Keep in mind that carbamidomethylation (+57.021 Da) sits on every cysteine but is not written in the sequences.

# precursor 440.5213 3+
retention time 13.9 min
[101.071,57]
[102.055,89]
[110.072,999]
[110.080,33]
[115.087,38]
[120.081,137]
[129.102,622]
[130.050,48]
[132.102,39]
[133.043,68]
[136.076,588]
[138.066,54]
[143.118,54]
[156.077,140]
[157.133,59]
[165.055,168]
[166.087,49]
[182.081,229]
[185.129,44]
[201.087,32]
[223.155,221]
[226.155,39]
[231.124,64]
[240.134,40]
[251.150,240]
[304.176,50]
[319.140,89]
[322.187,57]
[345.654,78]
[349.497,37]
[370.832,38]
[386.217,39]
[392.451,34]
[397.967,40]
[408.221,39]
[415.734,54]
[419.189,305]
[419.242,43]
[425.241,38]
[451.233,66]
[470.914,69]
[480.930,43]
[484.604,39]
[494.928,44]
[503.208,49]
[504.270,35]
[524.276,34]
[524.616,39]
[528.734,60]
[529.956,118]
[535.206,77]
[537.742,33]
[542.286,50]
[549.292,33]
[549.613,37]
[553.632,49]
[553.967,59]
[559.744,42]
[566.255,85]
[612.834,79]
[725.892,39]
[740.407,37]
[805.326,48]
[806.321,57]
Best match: HLAEDCM(ox)KHY 99%
Modifications: oxidation on M7
Molecular formula: C55H82N16O18S2
Error: -1.0 ppm
Share of listed intensity explained: 53%
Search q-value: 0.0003
From protein: Syntaxin-binding protein 1 (STXBP1, P61764)
Position in protein: 349-358
Measured neutral mass: 1318.542 Da
Order not fixed by the main ion series: H1-L2, C6-K8
Matched peaks:
- imm E, 102.06
- imm H, 110.07
- imm C(cam), 133.04
- imm Y, 136.08
- internal LA-CO, 157.13
- y1, 182.08
- internal LA, 185.13
- internal AE, 201.09
- a2, 223.16
- b2, 251.15
- b3-H2O, 304.18
- y2, 319.14
- b3, 322.19
- prec-CH4SO^3, 419.19
- b4, 451.23
- y8-CH4SO^2, 503.21
- y8^2, 535.21
- b5, 566.26
- y6-CH4SO, 805.33

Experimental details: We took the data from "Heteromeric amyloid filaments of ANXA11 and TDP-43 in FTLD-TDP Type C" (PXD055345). Species of origin: Homo sapiens. Proteins were proteolysed with chymotrypsin. How were the spectra acquired? On Q Exactive Plus, using HCD.